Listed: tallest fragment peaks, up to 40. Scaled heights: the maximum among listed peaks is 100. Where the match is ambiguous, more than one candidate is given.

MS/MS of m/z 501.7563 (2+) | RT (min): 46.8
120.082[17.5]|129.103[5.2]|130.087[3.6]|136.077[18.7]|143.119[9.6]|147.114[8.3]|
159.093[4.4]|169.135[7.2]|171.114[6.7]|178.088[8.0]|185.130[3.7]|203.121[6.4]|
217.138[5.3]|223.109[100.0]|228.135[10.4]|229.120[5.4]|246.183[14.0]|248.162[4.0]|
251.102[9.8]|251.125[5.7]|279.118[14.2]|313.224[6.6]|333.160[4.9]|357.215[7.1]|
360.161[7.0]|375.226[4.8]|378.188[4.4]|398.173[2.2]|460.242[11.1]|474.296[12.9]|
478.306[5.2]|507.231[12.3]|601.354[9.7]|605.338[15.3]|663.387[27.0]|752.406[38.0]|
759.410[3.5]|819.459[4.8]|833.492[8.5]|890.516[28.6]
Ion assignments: 147.114: y1 +K, 246.183: y2 +V, 375.226: y3 +E, 474.296: y4 +V, 605.338: y5 +M, 752.406: y6 +F, 251.102: b2 +SY, 398.173: b3 +F, 129.103: y1-H2O, 130.087: y1-NH3, 357.215: y3-H2O, 223.109: a2, 229.120: int VE, 251.125: int FM-CO, 279.118: int FM, 360.161: int MVE, 378.188: int FMV, 507.231: int FMVE, 120.082: imm. F, 136.077: imm. Y
Shortlist:
1. SYFMVEVK 99%
PTMs: none
Monoisotopic mass: 1001.4892 Da
Protein: Beta-Ala-His dipeptidase (CNDP1, Q96KN2)
Residues: 247-254
Measured neutral mass: 1001.498 Da

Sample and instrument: Source species: Homo sapiens. Fragmentation | HCD.